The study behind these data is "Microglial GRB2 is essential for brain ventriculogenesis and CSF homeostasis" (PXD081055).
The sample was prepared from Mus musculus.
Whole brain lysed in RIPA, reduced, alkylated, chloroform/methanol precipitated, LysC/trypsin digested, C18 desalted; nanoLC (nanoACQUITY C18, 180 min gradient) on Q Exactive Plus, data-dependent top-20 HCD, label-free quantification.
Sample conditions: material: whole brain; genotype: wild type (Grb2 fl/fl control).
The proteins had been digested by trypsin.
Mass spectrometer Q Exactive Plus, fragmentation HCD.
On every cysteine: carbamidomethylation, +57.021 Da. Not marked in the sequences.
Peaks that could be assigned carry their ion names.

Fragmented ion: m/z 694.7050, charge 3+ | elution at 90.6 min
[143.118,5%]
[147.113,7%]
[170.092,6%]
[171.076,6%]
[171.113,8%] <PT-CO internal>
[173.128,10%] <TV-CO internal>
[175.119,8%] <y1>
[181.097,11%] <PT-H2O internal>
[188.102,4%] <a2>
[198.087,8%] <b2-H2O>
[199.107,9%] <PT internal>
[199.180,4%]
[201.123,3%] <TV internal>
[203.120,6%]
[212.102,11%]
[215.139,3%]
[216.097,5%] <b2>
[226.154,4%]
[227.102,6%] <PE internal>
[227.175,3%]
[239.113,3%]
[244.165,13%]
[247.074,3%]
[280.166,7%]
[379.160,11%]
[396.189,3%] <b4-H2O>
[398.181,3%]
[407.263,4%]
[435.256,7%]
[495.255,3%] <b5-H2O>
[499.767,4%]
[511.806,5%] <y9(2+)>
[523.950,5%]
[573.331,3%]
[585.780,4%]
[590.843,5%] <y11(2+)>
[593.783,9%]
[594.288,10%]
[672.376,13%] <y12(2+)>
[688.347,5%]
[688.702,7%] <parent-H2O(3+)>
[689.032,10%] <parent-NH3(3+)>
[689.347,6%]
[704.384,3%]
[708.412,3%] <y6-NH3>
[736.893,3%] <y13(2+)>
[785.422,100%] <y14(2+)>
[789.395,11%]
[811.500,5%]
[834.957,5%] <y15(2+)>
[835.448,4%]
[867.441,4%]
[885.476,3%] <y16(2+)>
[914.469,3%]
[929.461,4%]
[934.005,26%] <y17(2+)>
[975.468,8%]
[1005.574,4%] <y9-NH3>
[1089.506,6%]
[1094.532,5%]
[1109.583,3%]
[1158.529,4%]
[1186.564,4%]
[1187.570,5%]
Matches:
* QSPTVPEYSAPSLPIRPSR (prob. 99%)
PTMs: none
Formula: C92H148N26O29
Calculated mass: 2081.0906 Da
Backbone bonds with an ion: 9 of 18
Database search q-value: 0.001
From protein: Synaptojanin-1 (Synj1, Q8CHC4)
Organism: Mus musculus
Observed mass: 2081.093 Da
Specificity: one end was not made by the enzyme